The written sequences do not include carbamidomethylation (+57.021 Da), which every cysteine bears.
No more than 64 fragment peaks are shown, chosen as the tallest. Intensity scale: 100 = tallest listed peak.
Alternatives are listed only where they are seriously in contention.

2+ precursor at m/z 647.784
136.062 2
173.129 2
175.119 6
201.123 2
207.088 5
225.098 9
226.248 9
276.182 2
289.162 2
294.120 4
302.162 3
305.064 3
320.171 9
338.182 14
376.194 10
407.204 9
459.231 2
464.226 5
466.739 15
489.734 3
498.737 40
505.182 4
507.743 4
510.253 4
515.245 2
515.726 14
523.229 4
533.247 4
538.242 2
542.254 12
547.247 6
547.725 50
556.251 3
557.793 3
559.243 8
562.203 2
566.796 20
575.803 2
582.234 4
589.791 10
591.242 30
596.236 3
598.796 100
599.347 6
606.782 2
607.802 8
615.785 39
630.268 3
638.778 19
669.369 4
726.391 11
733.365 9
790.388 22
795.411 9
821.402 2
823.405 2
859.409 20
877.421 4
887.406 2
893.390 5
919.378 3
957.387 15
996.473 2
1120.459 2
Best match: ISHS[Phospho]GPLM[Oxidation]SNR, probability 99%
PTMs: phosphorylation on S4 and oxidation on M8
Chemical formula: C49H84N17O20PS
What each peak is:
  598.80 precursor-H3PO4++
  547.73 y9++
  498.74 y9-H3PO4++
  615.79 precursor-CH4SO++
  591.24 y10++
  790.39 y7+
  859.41 y8-H3PO4+
  638.78 precursor-H2O++
  957.39 y8+
  515.73 y9-CH4SO++
  338.18 b3+
  542.25 y10-H3PO4++
  726.39 y7-CH4SO+
  376.19 y3+
  225.10 int SH
  407.20 b4-H3PO4+
  320.17 b3-H2O+
  733.37 y6+
  559.24 y10-CH4SO++
  175.12 y1+
  207.09 int SH-H2O
  893.39 y8-CH4SO+
  464.23 b5-H3PO4+
  669.37 y6-CH4SO+
  505.18 b4+
  523.23 y4+
  582.23 y10-H2O++
  919.38 b8+
  305.06 int HS[Phospho]
  996.47 y9-H3PO4+
  459.23 y4-CH4SO+
  289.16 y2+
  201.12 b2+
  562.20 b5+
  173.13 a2+
  821.40 b8-H3PO4+
  1120.46 b10+

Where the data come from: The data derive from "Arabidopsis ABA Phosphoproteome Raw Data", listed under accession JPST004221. The sample material stems from Arabidopsis thaliana. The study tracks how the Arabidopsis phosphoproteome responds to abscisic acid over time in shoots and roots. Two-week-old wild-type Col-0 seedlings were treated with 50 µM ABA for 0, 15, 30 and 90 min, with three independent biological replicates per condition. Phosphopeptides enriched by HAMMOC (hydroxy acid-modified metal oxide chromatography); label-free quantification by data-dependent acquisition on a Q Exactive. Protease for the digest: trypsin. Fragmentation: HCD; instrument: Q Exactive.